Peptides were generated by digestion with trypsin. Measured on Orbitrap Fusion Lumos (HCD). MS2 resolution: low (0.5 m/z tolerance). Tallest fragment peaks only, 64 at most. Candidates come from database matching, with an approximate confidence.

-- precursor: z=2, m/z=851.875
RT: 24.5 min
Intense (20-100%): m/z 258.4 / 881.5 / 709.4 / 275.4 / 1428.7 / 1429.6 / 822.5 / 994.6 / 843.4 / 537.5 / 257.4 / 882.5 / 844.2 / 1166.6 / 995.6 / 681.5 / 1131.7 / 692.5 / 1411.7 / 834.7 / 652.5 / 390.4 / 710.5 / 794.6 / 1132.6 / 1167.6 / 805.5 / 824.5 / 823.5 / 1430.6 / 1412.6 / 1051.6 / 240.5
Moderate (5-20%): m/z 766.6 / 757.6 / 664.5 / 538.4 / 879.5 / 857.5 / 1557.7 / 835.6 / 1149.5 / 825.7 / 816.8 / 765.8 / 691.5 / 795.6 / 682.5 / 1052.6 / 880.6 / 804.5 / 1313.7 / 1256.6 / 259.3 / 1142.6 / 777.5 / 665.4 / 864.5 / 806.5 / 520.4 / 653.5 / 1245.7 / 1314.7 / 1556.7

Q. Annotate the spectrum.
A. y2 = 275.4, y3 = 390.4, y4-NH3 = 520.4, y4 = 537.5, y4 isotope = 538.4, y5 = 652.5, y5 isotope = 653.5, a7 = 681.5, b7-H2O = 691.5, b7-NH3 = 692.5, b7 = 709.4, b7 isotope = 710.5, b8-H2O = 804.5, b8-NH3 = 805.5, y15^2 = 816.8, b8 = 822.5, b8 isotope = 823.5, y7 = 824.5, y7 isotope = 825.7, y8-NH3 = 864.5, b9 = 879.5, y8 = 881.5, y8 isotope = 882.5, y9 = 994.6, y9 isotope = 995.6, b11 = 1051.6, b11 isotope = 1052.6, y10 = 1131.7, y10 isotope = 1132.6, b12-NH3 = 1149.5, b12 = 1166.6, b12 isotope = 1167.6, y11 = 1245.7, b13 = 1313.7, b13 isotope = 1314.7, b14-NH3 = 1411.7, b14-NH3 isotope = 1412.6, b14 = 1428.7, b14 isotope = 1429.6, b15 = 1556.7

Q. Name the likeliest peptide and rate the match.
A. ATNGNNHLGGDDFDQK - 0.99

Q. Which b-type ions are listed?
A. b7, b8, b9, b11, b12, b13, b14 and b15.

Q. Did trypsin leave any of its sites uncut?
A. Count: 0.

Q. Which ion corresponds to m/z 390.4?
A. Peak at m/z 390.4, assigned y3: the last 3 residues (DQK), charge 1+.

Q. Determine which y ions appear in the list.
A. y2, y3, y4, y5, y7, y8, y9, y10, y11 and y15.